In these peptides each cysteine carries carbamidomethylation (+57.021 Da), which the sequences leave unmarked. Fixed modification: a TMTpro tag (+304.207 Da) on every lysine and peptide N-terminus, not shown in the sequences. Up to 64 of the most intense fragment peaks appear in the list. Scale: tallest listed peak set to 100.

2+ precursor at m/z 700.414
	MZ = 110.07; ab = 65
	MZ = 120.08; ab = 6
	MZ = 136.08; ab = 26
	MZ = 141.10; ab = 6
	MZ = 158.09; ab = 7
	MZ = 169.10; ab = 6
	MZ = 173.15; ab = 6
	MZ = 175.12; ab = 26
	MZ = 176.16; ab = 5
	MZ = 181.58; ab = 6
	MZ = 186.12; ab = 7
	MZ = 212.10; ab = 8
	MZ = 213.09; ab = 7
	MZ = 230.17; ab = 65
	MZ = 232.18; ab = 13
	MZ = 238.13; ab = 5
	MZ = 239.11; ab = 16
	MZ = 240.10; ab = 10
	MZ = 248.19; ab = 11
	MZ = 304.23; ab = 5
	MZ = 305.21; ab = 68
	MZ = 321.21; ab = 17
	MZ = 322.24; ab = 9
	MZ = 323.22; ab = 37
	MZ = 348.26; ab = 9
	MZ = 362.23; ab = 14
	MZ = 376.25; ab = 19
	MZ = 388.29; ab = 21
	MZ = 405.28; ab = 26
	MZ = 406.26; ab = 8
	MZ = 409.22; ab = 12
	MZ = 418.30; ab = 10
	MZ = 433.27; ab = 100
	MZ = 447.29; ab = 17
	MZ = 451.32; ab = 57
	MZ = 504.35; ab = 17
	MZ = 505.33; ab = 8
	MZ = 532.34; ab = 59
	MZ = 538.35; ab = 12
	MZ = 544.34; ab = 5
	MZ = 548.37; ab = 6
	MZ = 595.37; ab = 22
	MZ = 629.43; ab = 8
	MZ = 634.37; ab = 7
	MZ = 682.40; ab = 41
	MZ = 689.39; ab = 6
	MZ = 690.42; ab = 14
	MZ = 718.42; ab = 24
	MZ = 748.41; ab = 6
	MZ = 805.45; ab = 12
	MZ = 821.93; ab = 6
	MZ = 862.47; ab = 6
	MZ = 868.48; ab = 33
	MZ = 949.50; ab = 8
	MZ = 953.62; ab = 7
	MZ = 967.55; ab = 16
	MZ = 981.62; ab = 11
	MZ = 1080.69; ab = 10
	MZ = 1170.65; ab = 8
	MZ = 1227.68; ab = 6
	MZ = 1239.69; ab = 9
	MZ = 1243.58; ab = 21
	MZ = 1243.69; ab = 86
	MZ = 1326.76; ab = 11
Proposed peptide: QVWSGSK (0.99)
Elemental formula: C51[13C]14H104N12[15N]4O17 | Calculated monoisotopic mass: 1398.8116 Da | Explained intensity: 42% | Bond coverage: 6 of 6 | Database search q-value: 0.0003 | Protein's organism: Mus musculus
Marked peaks:
433.27	b1
305.21	tag ion
532.34	b2
451.32	y1
682.40	y4
868.48	y5
405.28	a1
718.42	b3
595.37	y3
504.35	a2
967.55	y6
690.42	a3
805.45	b4
538.35	y2
949.50	b6
862.47	b5

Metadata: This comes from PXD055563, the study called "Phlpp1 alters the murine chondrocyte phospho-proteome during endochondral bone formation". Species: Mus musculus. Proteolytic enzyme: trypsin. Spectrometer: Orbitrap Fusion Lumos.